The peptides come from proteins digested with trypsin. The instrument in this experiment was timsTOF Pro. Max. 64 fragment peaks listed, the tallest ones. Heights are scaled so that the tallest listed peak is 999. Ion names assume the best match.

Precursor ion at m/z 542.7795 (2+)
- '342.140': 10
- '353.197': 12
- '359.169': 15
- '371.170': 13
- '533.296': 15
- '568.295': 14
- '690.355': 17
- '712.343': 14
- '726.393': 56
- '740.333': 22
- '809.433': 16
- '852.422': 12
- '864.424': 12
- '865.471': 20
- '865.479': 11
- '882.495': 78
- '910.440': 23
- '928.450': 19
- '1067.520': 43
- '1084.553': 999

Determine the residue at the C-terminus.
Residue: arginine (R).

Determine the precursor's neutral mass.
A neutral mass of 1083.544 Da follows from (m/z − 1.00728) × 2.

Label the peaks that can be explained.
726.393 = y6; 882.495 = y7; 359.169 = b3; 740.333 = b6; 910.440 = b8; 865.471 = y7-NH3; 342.140 = b3-NH3; 712.343 = a6; 1084.553 = parent

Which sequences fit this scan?
SDRFYAIGR (confident, 99%)

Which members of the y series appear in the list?
y6 and y7.